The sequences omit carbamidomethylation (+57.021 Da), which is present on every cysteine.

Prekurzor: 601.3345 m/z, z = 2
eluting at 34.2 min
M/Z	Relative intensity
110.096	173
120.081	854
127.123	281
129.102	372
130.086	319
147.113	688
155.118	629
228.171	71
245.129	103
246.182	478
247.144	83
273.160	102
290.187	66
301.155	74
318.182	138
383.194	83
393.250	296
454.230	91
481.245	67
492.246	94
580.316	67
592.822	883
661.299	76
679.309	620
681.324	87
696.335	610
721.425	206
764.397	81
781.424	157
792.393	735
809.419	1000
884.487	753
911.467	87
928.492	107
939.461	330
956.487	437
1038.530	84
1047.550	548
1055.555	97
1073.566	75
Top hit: [Delta:H(2)C(2)]-KYYTNIFVK (high)
Modified residues: an acetaldehyde adduct on the N-terminus
Share of listed intensity explained: 92%
Bonds covered: 7 of 8
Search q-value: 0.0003
Source protein: Allergen V5/Tpx-1 family protein (Fjoh_4541, A5FB75)
Precursor neutral mass: 1200.654 Da
Explained peaks:
120.081 → imm F
127.123 → a1+
129.102 → y1-H2O+
130.086 → y1-NH3+
147.113 → y1+
155.118 → b1+
228.171 → y2-H2O+
246.182 → y2+
247.144 → internal FV
290.187 → a2+
301.155 → b2-NH3+
318.182 → b2+
393.250 → y3+
481.245 → b3+
492.246 → internal YTNI
592.822 → precursor-NH3++
679.309 → b5-NH3+
696.335 → b5+
721.425 → y6+
781.424 → a6+
792.393 → b6-NH3+
809.419 → b6+
884.487 → y7+
928.492 → a7+
939.461 → b7-NH3+
956.487 → b7+
1038.530 → b8-NH3+
1047.550 → y8+
1055.555 → b8+

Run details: Species sampled: Flavobacterium johnsoniae UW101. Recorded for this sample: strain: UW101; extract: SDS-PAGE gel bands, trypsin digest. The protease used was trypsin. What were the spectra measured on? Orbitrap Fusion Lumos.